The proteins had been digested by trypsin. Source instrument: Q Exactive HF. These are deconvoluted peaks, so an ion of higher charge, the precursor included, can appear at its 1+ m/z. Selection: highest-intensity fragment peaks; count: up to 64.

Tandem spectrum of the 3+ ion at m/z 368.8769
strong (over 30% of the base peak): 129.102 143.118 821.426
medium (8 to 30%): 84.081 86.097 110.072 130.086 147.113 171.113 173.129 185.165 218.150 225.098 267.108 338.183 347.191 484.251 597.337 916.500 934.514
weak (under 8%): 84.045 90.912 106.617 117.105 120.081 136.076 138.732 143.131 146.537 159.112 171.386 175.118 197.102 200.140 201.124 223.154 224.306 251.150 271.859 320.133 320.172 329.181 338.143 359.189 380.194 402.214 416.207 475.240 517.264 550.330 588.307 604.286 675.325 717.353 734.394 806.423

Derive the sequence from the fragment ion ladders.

For the precursor at m/z 368.8769 in charge state 3+, the neutral mass is 1103.609 Da.

Reading the y ions from the C-terminus, with water plus a proton (19.018) as the start:
y1 147.113: +128.095 = K
y2 218.150: +71.037 = A
y3 347.191: +129.041 = E
y4 484.251: +137.060 = H
y5 597.337: +113.086 = L/I
y6 734.394: +137.057 = H
y7 821.426: +87.032 = S
y8 934.514: +113.088 = L/I
Remaining mass between the last y ion and MH+: 170.10 = a gap (could be A + V, or G + L/I, in either order)

From these steps alone: [170.10 Da]LSHLHEAK. Any L could be I.

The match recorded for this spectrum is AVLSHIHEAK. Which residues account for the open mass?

The gap of 170.10 is AV, calculated 170.106.
Peptide mass: 1103.609 Da (calculated).

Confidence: very high
Fragment ions: 147.11 = y1; 218.15 = y2; 347.19 = y3; 484.25 = y4; 597.34 = y5; 734.39 = y6; 821.43 = y7; 934.51 = y8; 171.11 = b2; 129.10 = y1-H2O; 130.09 = y1-NH3; 200.14 = y2-H2O; 201.12 = y2-NH3; 329.18 = y3-H2O; 359.19 = y6-NH3(2+); 402.21 = y7-H2O(2+); 916.50 = y8-H2O; 143.12 = a2; 197.10 = SH-CO internal; 223.15 = HI-CO internal; 225.10 = SH internal; 251.15 = HI internal; 267.11 = HE internal; 320.13 = HEA-H2O internal; 320.17 = LSH-H2O internal; 338.14 = HEA internal; 338.18 = LSH internal; 380.19 = IHE internal; 475.24 = SHIH internal; 84.05 = imm(E-H2O); 84.08 = imm(K-NH3); 86.10 = imm(L/I); 110.07 = imm(H)